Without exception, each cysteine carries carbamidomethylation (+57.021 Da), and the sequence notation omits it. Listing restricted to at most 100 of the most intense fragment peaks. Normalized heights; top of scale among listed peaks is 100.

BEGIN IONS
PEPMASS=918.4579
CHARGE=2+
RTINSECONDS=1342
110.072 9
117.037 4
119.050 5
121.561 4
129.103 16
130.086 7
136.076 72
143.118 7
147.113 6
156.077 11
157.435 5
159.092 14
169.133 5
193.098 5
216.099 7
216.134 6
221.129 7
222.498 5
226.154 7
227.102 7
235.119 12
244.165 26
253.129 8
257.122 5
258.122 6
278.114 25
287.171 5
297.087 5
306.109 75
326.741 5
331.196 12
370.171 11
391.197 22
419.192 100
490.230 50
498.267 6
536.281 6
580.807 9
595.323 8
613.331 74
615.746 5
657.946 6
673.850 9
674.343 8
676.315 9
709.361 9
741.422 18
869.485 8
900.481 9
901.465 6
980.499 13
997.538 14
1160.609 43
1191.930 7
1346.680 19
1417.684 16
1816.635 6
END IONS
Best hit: (+27.99)-NYLAWYQQKPGQSPK [0.90]
Modifications: formylation on the N-terminus; Explained intensity: 79%; Bonds covered: 11 of 14; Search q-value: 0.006; Neutral mass: 1834.901 Da
Peak identities:
ion	m/z
y1-H2O	129.103
y1-NH3	130.086
immonium Y	136.076
y1	147.113
immonium W	159.092
internal-QS	216.099
y2-H2O	226.154
y2	244.165
internal-AW	258.122
a2	278.114
b2	306.109
y3	331.196
internal-PGQS	370.171
a3	391.197
b3	419.192
b4	490.230
y5-H2O	498.267
y10++	580.807
y6-H2O	595.323
y6	613.331
y11++	673.850
b5	676.315
y12++	709.361
y7	741.422
y8	869.485
y9-NH3	980.499
y9	997.538
y10	1160.609
y11	1346.680

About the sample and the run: Proteolytic enzyme: trypsin. The fragmentation method was HCD, and the measurements were made on Q Exactive HF.